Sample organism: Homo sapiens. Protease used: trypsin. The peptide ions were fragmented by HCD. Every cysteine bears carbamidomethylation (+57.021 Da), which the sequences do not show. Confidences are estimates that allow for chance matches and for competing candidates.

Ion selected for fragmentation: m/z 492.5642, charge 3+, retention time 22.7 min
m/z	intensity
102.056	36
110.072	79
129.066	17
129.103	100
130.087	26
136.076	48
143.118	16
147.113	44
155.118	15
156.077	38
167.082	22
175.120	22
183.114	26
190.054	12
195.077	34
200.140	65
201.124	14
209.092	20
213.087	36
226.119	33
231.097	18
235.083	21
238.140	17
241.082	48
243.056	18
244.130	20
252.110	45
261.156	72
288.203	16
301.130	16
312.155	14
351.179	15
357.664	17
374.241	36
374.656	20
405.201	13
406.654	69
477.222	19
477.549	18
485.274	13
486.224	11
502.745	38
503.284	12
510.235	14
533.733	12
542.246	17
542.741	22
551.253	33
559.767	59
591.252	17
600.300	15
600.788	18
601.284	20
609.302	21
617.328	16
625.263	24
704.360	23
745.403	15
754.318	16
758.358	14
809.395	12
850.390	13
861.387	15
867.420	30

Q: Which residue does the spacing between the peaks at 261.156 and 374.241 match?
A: The separation is 113.085, consistent with leucine or isoleucine (L/I) at residue mass 113.084.

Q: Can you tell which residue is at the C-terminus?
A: Residue: lysine (K).

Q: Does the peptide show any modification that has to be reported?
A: No, nothing to report.

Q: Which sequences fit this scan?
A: EEVNHYSNEINK
Assignment confidence: 0.99

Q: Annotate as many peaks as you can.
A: 102.06 [a1], 110.07 [imm H], 129.10 [y1-H2O], 130.09 [y1-NH3], 136.08 [imm Y], 147.11 [y1], 231.10 [a2], 241.08 [b2-H2O], 244.13 [y2-NH3], 252.11 [internal NH], 261.16 [y2], 301.13 [internal HY], 351.18 [internal VNH], 374.24 [y3], 485.27 [y4-H2O], 502.75 [y8 2+], 503.28 [y4], 551.25 [y9-NH3 2+], 559.77 [y9 2+], 591.25 [b5-H2O], 600.30 [y5-NH3], 600.79 [y10-NH3 2+], 601.28 [y10-NH3 2+ isotope], 609.30 [y10 2+], 617.33 [y5], 704.36 [y6], 754.32 [b6-H2O], 850.39 [y7-NH3], 867.42 [y7]

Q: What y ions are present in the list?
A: y1, y2, y3, y4, y5, y6, y7, y8, y9 and y10.

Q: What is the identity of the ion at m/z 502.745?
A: The identity of the m/z 502.745 peak is y8 2+: the last 8 residues (HYSNEINK), charge 2+.